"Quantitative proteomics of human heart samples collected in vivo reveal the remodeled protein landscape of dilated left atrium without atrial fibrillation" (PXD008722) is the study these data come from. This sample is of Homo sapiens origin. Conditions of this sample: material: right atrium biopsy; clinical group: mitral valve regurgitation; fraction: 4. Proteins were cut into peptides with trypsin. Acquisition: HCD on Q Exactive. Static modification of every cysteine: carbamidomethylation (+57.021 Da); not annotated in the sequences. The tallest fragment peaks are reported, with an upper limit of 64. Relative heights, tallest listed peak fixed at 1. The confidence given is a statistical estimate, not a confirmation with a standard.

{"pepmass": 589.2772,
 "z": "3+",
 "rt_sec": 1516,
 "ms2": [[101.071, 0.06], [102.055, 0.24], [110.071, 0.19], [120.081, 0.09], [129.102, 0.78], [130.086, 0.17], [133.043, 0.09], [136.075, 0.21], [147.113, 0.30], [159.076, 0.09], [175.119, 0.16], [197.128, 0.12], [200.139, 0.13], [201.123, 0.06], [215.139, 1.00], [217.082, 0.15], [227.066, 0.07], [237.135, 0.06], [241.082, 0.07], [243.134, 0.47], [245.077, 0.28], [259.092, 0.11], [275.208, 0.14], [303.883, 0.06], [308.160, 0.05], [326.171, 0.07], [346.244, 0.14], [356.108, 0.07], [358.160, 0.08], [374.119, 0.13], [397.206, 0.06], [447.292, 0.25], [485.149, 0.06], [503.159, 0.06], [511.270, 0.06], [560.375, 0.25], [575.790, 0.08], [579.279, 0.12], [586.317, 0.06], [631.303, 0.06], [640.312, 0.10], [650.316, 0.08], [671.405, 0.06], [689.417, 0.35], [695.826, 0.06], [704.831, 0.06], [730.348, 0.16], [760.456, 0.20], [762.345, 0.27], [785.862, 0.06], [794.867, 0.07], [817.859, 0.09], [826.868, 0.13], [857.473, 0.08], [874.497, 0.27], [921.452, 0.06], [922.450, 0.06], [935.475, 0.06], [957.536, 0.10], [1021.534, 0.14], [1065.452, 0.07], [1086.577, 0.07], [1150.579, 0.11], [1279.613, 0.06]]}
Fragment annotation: 102.055 = E immonium, 129.102 = y1-18, 130.086 = y1-17, 147.113 = y1, 200.139 = internal AK, 215.139 = a2, 217.082 = internal ED-28, 227.066 = internal ED-18, 241.082 = internal EE-18, 243.134 = b2, 245.077 = internal ED, 259.092 = internal EE, 275.208 = y2, 346.244 = y3, 356.108 = internal EDE-18, 358.160 = b3, 374.119 = internal EDE, 447.292 = y4, 503.159 = internal EDEE, 511.270 = y9^2, 560.375 = y5, 575.790 = y10^2, 631.303 = y11-18^2, 640.312 = y11^2, 671.405 = y6-18, 689.417 = y6, 695.826 = y12-18^2, 704.831 = y12^2, 730.348 = y13-64^2, 760.456 = y7, 762.345 = y13^2, 794.867 = y14-64^2, 817.859 = y14-18^2, 826.868 = y14^2, 857.473 = y8-17, 874.497 = y8, 957.536 = y9-64, 1021.534 = y9, 1086.577 = y10-64, 1150.579 = y10, 1279.613 = y11
Putative IDs:
- LEDEEEM(+15.99)NAELTAKK | confident
Chemical formula: C72H120N18O31S | Mass error: +0.6 ppm | Bond coverage: 14 of 14 | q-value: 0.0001